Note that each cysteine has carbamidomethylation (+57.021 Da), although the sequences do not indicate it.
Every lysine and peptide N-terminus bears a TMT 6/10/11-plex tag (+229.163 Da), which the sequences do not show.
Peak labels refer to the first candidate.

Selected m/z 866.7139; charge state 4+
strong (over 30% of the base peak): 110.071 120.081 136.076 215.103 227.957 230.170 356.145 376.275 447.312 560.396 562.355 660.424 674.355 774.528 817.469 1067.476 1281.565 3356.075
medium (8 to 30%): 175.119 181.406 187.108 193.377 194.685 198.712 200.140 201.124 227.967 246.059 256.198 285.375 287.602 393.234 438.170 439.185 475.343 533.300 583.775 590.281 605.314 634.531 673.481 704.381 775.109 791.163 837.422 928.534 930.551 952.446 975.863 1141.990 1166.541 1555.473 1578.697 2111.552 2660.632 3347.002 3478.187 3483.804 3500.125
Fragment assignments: y1 = 376.28; y2 = 447.31; y3 = 560.40; y4 = 673.48; y5 = 774.53; b4 = 674.36; b5 = 837.42; b6 = 952.45; b7 = 1067.48; b8 = 1166.54; b9 = 1281.57; b12-H2O = 1578.70; PEE internal = 356.15; immonium Y = 136.08; tag ion = 230.17
Possible peptides: {"DLSEYDDVDVESLLAQLSPEEITILAK": "90%"}
Mods: only the fixed ones; Calculated mass: 3462.8275 Da; Error: -0.3 ppm; Share of listed intensity explained: 44%; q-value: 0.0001; Observed mass: 3462.826 Da; Stretches of unproven order: D1-E4, V10-I22

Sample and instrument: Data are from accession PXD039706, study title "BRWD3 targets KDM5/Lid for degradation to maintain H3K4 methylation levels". Species sampled: Drosophila melanogaster. Sample details: material: embryos; time: 18-24 h after egg laying; extract: anti-HA immunoprecipitation; mixed conditions: BRWD3-HA IP and Oregon-R control IP, 3 replicates each. Proteins were proteolysed with trypsin. Data were collected with HCD fragmentation on Orbitrap Fusion.